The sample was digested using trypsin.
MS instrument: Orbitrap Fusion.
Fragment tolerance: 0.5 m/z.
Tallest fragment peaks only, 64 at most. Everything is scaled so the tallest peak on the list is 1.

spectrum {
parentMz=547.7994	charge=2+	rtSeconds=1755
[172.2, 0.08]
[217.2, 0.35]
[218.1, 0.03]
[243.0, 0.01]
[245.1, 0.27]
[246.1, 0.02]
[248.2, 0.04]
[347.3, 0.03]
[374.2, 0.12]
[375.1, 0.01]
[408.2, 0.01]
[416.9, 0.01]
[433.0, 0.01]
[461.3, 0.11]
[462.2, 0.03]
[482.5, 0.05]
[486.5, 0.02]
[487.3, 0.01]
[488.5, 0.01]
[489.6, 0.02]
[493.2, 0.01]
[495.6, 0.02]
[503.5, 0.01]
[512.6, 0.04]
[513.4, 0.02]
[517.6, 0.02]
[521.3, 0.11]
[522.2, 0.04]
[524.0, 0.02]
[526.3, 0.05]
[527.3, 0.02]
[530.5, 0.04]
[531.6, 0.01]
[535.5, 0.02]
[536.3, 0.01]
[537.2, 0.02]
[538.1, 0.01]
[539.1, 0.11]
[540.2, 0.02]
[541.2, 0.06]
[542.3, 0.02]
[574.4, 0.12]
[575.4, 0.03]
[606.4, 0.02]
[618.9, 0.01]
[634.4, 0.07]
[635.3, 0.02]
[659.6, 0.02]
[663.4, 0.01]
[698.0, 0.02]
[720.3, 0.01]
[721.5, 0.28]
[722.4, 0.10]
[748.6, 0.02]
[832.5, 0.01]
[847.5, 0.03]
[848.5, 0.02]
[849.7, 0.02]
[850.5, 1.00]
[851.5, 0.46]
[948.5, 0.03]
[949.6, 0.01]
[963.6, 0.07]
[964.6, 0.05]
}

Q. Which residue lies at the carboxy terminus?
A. It is lysine (K).

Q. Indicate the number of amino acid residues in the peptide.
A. Residues: 9.

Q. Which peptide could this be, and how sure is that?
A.
1) MIEFINVTK (confidence 99%)

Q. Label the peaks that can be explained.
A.
  217.2 a2
  245.1 b2
  248.2 y2
  347.3 y3
  374.2 b3
  375.1 b3 iso1
  461.3 y4
  462.2 y4 iso1
  482.5 y8 2+
  521.3 b4
  522.2 b4 iso1
  539.1 precursor-H2O 2+
  574.4 y5
  575.4 y5 iso1
  634.4 b5
  635.3 b5 iso1
  721.5 y6
  722.4 y6 iso1
  847.5 b7
  850.5 y7
  851.5 y7 iso1
  948.5 b8
  949.6 b8 iso1
  963.6 y8
  964.6 y8 iso1

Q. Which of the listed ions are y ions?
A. y2, y3, y4, y5, y6, y7 and y8.